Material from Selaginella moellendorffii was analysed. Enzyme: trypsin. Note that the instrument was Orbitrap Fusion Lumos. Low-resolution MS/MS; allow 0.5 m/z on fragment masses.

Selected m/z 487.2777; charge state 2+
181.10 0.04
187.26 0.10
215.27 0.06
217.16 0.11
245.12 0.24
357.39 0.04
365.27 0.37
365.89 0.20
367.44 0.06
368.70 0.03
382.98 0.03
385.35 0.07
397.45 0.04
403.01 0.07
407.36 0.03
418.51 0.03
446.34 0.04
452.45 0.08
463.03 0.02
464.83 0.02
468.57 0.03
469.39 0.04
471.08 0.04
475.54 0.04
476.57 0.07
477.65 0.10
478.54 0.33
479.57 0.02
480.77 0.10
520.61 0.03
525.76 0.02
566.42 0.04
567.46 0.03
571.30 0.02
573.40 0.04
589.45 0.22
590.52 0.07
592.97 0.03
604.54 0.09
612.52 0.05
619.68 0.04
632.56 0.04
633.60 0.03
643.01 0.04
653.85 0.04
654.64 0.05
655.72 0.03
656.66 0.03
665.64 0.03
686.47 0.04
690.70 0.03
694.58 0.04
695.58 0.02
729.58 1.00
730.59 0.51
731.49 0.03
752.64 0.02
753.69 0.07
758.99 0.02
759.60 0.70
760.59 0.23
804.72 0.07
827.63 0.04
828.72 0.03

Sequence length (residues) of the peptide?
8 residues long.

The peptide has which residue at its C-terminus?
Arginine (R).

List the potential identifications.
{"TIGIWDLR": "90%"}

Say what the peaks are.
187.26 -> a2, 215.27 -> b2, 357.39 -> a4, 367.44 -> b4-H2O, 478.54 -> p-H2O++, 589.45 -> y4, 590.52 -> y4 isotope, 686.47 -> b6, 759.60 -> y6, 760.59 -> y6 isotope

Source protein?
Histone-binding protein RBBP4-like N-terminal domain-containing protein (SELMODRAFT_107569, D8S3M2), residues 265 to 272; number of other genes with the same peptide: 1.

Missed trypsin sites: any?
No site was missed.